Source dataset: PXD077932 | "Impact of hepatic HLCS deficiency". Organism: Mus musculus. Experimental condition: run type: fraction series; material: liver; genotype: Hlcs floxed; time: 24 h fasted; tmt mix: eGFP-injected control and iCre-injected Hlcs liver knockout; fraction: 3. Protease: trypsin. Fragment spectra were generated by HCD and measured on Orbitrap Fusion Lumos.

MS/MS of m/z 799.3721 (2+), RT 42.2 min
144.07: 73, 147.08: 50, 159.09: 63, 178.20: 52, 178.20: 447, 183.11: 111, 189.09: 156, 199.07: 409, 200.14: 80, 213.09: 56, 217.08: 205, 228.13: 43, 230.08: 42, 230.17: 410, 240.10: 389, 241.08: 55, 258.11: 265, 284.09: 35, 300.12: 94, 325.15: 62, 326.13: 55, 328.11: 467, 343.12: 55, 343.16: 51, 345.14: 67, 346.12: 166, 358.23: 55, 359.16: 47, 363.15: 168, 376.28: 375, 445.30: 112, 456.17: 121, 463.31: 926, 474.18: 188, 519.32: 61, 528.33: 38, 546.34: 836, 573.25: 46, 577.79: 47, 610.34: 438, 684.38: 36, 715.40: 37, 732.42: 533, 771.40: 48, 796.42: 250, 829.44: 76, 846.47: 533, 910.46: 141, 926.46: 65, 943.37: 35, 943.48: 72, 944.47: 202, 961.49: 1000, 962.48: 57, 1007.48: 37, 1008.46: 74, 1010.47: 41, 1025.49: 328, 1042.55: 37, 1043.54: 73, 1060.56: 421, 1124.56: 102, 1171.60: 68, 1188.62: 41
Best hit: DTEQVDNWM(ox)SK(tmt)
Match confidence: confident, 99%
Competing matches: none close
Theoretical neutral mass: 1596.7293 Da | Precursor mass error: +0.2 ppm | Share of listed intensity explained: 72% | Bond coverage: 9 of 10 | From protein: Spectrin alpha chain, non-erythrocytic 1 (Sptan1, P16546) | Position in protein: 475-485 | Observed mass: 1596.730 Da | Stretches of unproven order: D1-T2
Fragment ions: immonium W (159.09), a2 (189.09), b2-H2O (199.07), b2 (217.08), cleaved tag (230.17), b3-H2O (328.11), int. QVD (343.16), b3 (346.12), int. TEQ (359.16), y1 (376.28), y2-H2O (445.30), b4-H2O (456.17), y2 (463.31), b4 (474.18), y3-CH4SO (546.34), b5 (573.25), y3 (610.34), y4-CH4SO (732.42), y4 (796.42), y5-CH4SO (846.47), y5 (910.46), y6-CH4SO (961.49), y6-H2O (1007.48), y6-NH3 (1008.46), y6 (1025.49), y7-CH4SO (1060.56), y7 (1124.56), y8-CH4SO (1188.62)